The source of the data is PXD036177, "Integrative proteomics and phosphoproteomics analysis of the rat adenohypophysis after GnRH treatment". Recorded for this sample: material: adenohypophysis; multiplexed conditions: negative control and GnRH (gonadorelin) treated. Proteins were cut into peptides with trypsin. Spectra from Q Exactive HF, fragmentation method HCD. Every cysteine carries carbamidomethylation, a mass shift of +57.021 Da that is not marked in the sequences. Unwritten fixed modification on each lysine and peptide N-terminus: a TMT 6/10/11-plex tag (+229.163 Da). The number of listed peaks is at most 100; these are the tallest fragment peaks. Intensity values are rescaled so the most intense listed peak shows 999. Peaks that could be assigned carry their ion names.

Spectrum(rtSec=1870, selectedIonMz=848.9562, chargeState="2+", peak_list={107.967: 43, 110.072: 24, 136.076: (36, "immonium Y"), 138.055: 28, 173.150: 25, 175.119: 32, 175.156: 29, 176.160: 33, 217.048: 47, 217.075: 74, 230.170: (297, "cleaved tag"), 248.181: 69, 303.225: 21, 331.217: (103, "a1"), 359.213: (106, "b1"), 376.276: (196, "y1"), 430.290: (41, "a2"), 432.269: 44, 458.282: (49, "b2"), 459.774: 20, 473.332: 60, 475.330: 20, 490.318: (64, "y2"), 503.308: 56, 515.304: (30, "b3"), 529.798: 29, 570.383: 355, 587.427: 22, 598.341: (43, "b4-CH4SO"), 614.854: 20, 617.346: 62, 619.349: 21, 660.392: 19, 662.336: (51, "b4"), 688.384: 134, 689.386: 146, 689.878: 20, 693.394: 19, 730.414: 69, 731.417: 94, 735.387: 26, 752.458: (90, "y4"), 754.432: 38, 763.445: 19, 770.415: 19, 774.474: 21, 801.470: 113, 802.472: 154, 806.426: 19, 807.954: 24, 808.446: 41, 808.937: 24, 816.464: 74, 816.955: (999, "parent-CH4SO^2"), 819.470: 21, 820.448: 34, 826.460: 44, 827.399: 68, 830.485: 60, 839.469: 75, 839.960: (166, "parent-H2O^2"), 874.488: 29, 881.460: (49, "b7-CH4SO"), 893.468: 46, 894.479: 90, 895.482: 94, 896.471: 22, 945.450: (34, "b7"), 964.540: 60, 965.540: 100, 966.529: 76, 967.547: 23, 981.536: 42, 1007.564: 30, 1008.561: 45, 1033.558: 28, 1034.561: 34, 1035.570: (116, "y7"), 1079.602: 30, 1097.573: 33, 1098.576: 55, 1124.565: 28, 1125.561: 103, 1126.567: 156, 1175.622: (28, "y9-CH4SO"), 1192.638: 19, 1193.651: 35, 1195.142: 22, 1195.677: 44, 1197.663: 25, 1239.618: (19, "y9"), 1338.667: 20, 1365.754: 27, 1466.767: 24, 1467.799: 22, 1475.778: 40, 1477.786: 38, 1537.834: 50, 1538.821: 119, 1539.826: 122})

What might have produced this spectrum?
EVGM(ox)PADYVNK
Certainty: confident, 99%
Alternatives: nothing close
Probably co-isolated: TTANAIYCPPK, charge 2, m/z 847.47; its peaks: 432.269: b2; 570.383: y3; 617.346: b4; 688.384: b5; 730.414: y4; 801.470: b6; 1124.565: b8